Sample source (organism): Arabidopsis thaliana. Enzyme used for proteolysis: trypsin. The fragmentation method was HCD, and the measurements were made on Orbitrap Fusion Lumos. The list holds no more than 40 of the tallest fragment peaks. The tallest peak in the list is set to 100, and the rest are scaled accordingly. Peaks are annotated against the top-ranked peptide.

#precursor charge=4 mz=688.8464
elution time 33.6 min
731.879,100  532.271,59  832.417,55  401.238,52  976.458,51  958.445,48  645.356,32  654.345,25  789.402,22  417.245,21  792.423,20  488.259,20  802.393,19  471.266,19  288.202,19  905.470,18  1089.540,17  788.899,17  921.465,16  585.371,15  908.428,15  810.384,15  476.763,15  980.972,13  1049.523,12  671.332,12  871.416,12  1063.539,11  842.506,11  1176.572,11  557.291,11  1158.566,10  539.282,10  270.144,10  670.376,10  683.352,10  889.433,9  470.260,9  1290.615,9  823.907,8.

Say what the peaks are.
731.879: y12^2+, 532.271: y4, 832.417: y14^2+, 976.458: b9, 958.445: b9-H2O, 645.356: y5, 789.402: y13^2+ isotope, 417.245: y3, 792.423: y6, 488.259: y12^3+, 802.393: b7, 288.202: y2, 1089.540: b10, 788.899: y13^2+, 921.465: y7, 980.972: b18^2+, 1049.523: y8, 671.332: internal PSTKQE, 871.416: b8-H2O, 1176.572: b11, 1158.566: b11-H2O, 683.352: y11^2+, 1290.615: b12, 823.907: y14-NH3^2+

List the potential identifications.
KLNETTDSSISNPSTKQEFLN[+0.9840]EIR
Assignment confidence: confident, 99%

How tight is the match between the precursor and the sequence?
Calculated m/z: 688.8463; error: +0.1 ppm.

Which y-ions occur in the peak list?
y2, y3, y4, y5, y6, y7, y8, y11, y12, y13 and y14.